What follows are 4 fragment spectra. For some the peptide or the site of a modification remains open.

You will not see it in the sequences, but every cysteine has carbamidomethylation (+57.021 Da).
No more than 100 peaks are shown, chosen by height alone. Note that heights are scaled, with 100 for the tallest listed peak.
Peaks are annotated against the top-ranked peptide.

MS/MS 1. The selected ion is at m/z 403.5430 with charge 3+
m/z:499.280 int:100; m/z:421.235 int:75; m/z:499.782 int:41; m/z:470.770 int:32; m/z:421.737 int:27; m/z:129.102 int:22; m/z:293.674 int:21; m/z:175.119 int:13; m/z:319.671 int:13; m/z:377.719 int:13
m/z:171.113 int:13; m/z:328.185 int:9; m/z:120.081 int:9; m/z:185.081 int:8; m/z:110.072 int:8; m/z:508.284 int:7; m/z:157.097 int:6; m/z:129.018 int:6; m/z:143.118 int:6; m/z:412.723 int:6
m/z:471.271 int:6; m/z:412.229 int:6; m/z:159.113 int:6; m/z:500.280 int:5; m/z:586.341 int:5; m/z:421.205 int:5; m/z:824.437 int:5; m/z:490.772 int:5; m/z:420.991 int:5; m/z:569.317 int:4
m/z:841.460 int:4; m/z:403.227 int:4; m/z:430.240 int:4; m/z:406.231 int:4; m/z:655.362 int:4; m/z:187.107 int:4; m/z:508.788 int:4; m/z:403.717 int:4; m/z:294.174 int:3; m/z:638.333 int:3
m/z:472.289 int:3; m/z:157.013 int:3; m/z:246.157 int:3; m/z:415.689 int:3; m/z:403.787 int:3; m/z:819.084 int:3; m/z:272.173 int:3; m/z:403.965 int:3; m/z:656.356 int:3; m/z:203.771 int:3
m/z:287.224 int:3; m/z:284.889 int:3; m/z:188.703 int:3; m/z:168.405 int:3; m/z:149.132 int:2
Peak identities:
y1 +R 175.12
y2 +A 246.16
y5 +PSR 586.34
y5^2 293.67
b2 +LG 171.11
y5-NH3 569.32
y6-H3PO4 655.36
y6-H3PO4^2 328.19
y7-H3PO4^2 377.72
y8-H3PO4 841.46
y8-H3PO4^2 421.24
y9-H3PO4^2 470.77
y10-H3PO4^2 499.28
a2 143.12
internal GV-CO 129.10
internal GV 157.10
internal VS-CO 159.11
internal VS 187.11
internal PSRA 412.23
y5^2 M+1 294.17
y8-H3PO4^2 M+1 421.74
y9-H3PO4^2 M+1 471.27
y10-H3PO4^2 M+1 499.78
y10-H3PO4^2 M+2 500.28
y6-H3PO4 M+1 656.36
Matches:
#1 LGVSVS[Phospho]PSRAR (prob. 98%)
Modified residues: phosphorylation on S6
Calculated monoisotopic mass: 1207.6074 Da
Backbone bonds with an ion: 4 of 10
Protein: Zinc finger CCCH domain-containing protein 18 (ZC3H18, Q86VM9)
Order not fixed by the main ion series: L1-G2, V3-S6, P7-R9

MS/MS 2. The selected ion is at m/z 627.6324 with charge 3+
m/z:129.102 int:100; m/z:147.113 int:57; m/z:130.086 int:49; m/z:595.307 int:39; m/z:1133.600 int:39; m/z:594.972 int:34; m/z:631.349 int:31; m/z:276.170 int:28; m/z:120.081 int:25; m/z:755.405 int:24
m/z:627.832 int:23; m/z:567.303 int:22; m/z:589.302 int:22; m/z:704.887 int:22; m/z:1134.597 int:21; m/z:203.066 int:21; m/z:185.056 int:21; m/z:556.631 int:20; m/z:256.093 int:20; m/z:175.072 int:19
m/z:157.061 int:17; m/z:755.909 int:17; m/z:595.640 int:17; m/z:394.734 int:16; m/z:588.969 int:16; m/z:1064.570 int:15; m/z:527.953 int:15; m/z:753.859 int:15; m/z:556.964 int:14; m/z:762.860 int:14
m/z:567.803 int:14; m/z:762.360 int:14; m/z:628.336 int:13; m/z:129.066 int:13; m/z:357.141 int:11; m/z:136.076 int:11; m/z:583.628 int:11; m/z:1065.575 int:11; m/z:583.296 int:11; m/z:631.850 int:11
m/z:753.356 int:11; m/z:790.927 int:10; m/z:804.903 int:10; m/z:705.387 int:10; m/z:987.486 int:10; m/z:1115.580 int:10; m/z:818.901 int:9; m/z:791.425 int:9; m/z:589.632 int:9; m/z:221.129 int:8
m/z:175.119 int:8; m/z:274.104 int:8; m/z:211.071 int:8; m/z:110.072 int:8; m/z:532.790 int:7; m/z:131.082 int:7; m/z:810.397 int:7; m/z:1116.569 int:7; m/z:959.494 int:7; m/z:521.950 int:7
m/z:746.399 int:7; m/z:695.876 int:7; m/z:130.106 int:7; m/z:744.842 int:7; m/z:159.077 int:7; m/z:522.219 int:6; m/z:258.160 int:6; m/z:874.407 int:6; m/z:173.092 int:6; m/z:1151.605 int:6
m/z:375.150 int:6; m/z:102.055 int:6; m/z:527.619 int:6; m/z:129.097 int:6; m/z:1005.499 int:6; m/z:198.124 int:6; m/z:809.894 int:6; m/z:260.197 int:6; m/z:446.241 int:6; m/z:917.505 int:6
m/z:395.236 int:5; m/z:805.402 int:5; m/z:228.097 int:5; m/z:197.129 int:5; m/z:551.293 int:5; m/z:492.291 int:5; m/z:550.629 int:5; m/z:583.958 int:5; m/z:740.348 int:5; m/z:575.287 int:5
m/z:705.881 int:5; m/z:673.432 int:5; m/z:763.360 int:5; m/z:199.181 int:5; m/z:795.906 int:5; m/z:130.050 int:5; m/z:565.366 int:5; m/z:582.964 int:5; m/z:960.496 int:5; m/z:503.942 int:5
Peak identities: -
Matches: no peptide assigned

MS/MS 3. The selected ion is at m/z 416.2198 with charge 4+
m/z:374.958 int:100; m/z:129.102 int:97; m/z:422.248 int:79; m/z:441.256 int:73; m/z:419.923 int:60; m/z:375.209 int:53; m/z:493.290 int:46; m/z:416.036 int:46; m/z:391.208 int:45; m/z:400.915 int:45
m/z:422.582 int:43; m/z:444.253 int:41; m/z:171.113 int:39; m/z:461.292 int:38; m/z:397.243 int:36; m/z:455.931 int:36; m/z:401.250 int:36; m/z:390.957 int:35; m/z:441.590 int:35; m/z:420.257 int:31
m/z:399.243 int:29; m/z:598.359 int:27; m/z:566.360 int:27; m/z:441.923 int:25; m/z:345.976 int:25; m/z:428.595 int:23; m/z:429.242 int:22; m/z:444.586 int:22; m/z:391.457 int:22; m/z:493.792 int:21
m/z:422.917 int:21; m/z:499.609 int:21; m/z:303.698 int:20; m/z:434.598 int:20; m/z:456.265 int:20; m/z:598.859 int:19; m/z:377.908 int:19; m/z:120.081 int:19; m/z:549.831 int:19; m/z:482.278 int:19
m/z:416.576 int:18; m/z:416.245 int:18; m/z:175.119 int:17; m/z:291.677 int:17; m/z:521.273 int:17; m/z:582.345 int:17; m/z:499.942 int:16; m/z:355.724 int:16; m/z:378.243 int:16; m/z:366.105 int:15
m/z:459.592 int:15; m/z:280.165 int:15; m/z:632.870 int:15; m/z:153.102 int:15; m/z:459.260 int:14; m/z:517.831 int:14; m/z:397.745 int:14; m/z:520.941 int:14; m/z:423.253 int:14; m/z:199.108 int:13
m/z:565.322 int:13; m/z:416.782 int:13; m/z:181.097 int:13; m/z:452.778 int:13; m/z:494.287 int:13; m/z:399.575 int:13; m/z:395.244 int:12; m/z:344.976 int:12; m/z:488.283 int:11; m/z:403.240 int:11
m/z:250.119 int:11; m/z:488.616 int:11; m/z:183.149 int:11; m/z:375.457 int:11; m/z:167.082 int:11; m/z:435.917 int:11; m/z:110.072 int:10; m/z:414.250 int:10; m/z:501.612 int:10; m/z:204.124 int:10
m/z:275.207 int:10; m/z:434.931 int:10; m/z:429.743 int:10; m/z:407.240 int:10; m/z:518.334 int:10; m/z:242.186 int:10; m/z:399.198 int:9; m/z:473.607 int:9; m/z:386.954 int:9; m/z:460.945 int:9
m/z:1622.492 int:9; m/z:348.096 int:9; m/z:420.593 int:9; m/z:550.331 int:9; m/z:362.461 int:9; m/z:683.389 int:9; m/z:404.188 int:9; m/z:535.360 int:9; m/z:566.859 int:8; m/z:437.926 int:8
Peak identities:
y1 +R 175.12
y5 582.35
y5^2 291.68
y6^2 +K 355.72
y7^2 +M[Oxidation] 429.24
y8^2 +K 493.29
y9^2 +L 549.83
y10^2 +P 598.36
y10^3 399.24
y13^3 +PTS[Phospho] 520.94
y13^4 390.96
b2 +TP 199.11
y5-NH3 565.32
y7-CH4SO^2 397.24
y8-CH4SO^2 461.29
y9-CH4SO^2 517.83
y10-CH4SO^2 566.36
y11-H3PO4^2 632.87
y12-H3PO4^2 683.39
b2-H2O 181.10
a2 171.11
y13^4 M+1 391.21
y13^4 M+2 391.46
y7-CH4SO^2 M+1 397.75
y10^3 M+1 399.58
y7^2 M+1 429.74
y8^2 M+1 493.79
y8^2 M+2 494.29
y9-CH4SO^2 M+1 518.33
y13^3 M+1 521.27
y9^2 M+1 550.33
y10-CH4SO^2 M+1 566.86
y10^2 M+1 598.86
Matches:
#1 TPTS[Phospho]PLKM[Oxidation]KPGRPR (prob. 95%)
Modified residues: phosphorylation on S4 and oxidation on M8
Calculated monoisotopic mass: 1660.8484 Da
Backbone bonds with an ion: 9 of 13
Protein: SWI/SNF-related matrix-associated actin-dependent regulator of chromatin subfamily A member 5 (SMARCA5, O60264)
Order not fixed by the main ion series: T3-S4, P10-P13

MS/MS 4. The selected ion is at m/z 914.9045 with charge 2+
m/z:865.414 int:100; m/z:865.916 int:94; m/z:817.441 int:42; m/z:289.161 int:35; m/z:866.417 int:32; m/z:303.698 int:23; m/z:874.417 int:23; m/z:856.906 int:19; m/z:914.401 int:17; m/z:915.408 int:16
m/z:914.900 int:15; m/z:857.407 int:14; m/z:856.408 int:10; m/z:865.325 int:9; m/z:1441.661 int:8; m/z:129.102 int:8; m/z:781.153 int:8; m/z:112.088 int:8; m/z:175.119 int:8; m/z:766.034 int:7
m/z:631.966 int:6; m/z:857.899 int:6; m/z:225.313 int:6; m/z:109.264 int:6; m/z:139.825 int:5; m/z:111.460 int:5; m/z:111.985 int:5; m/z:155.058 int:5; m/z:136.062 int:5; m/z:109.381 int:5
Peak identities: -
Matches: unknown

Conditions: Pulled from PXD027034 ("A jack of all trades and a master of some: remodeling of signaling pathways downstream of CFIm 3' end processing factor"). Biological source: Homo sapiens. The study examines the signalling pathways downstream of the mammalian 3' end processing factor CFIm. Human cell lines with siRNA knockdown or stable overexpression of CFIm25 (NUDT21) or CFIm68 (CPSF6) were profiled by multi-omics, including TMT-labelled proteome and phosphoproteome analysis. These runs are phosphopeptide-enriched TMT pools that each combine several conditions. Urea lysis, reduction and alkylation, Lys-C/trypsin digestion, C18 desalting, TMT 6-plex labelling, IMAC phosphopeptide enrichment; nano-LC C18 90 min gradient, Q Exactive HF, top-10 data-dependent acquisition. Acquisition was done on Q Exactive HF.